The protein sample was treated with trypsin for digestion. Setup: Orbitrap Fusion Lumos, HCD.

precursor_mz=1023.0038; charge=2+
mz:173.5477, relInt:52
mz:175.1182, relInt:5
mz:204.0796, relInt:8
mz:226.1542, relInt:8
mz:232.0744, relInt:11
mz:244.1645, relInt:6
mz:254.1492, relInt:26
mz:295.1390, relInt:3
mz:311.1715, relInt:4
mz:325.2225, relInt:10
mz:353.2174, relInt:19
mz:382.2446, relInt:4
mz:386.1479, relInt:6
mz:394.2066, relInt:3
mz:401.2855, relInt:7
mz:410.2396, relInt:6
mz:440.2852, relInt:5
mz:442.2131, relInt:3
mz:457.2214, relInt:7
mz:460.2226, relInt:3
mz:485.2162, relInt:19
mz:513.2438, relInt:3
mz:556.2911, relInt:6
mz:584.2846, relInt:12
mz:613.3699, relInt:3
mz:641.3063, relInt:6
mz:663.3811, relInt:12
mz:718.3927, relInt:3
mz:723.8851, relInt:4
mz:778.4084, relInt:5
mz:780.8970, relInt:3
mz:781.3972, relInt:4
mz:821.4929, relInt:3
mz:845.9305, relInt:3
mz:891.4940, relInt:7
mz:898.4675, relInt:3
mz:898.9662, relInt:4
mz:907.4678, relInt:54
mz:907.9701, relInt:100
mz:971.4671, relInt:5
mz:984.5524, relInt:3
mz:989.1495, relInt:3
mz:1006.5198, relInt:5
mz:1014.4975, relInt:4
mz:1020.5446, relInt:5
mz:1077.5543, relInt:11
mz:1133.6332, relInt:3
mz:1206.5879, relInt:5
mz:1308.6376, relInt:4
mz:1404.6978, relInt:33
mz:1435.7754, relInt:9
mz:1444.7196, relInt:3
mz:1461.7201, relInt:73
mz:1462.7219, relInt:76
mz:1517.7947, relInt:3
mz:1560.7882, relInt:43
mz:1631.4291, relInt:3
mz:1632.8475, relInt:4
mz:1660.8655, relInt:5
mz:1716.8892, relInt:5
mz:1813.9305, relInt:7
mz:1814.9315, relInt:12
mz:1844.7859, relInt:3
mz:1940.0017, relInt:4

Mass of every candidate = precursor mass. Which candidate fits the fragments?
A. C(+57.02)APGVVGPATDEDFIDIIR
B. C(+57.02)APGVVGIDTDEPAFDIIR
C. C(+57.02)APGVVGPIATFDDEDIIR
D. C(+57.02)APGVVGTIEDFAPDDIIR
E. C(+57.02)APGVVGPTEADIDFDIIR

The answer is E.

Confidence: 99%
Peak annotations: 175.1182 (y1+) | 204.0796 (a2+) | 232.0744 (b2+) | 254.1492 (int PGV) | 353.2174 (int PGVV) | 386.1479 (b4+) | 401.2855 (y3+) | 410.2396 (int PGVVG) | 457.2214 (a5+) | 485.2162 (b5+) | 556.2911 (a6+) | 584.2846 (b6+) | 641.3063 (b7+) | 663.3811 (y5+) | 778.4084 (y6+) | 780.8970 (y14++) | 781.3972 (y14++ isotope) | 891.4940 (y7+) | 898.4675 (y17-H2O++) | 898.9662 (y17-H2O++ isotope) | 907.4678 (y17++) | 907.9701 (y17++ isotope) | 1006.5198 (y8+) | 1014.4975 (prec-NH3++) | 1077.5543 (y9+) | 1206.5879 (y10+) | 1404.6978 (y12+) | 1461.7201 (y13+) | 1462.7219 (y13+ isotope) | 1560.7882 (y14+) | 1716.8892 (y16+) | 1813.9305 (y17+) | 1814.9315 (y17+ isotope)